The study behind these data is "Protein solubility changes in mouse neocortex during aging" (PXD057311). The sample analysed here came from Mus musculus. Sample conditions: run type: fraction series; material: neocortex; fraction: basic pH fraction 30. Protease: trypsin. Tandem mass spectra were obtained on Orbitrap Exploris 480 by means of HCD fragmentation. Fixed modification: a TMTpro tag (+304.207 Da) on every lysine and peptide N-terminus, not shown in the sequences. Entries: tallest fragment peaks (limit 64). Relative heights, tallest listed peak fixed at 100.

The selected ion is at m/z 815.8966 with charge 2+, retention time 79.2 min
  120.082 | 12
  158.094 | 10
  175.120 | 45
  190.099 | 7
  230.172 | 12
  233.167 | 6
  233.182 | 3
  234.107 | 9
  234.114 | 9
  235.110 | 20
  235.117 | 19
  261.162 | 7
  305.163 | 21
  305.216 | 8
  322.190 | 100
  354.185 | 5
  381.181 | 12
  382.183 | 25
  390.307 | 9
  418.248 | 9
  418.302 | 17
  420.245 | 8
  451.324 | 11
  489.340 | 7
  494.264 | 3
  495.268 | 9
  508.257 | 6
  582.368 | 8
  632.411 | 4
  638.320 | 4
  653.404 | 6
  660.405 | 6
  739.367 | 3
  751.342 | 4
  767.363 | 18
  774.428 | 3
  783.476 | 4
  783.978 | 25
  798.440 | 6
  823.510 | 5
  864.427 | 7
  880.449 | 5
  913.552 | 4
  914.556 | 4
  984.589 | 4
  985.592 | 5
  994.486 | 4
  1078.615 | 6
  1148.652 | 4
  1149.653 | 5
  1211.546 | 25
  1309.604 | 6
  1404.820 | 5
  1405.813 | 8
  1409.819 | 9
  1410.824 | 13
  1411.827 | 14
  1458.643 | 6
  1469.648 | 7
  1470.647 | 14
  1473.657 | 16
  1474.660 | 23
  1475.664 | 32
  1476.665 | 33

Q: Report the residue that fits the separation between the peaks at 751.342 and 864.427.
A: The gap amounts to 113.085; the matching residue is leucine or isoleucine (L/I) at residue mass 113.084.

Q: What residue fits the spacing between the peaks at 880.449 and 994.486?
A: Delta = 114.037; match: asparagine (N) (residue mass 114.043).

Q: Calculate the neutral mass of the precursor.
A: A neutral mass of 1629.779 Da follows from (m/z − 1.00728) × 2.

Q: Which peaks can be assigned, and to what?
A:
- 120.082: immonium F
- 158.094: y1-NH3
- 175.120: y1
- 305.163: y2-NH3
- 305.216: whole tag
- 322.190: y2
- 420.245: b1
- 508.257: y4
- 638.320: b3
- 739.367: a4
- 751.342: y6
- 767.363: b4
- 864.427: y7
- 880.449: b5
- 994.486: b6
- 1211.546: y10
- 1309.604: b9

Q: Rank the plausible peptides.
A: DSMEINEADFR, 99%

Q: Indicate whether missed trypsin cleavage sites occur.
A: No.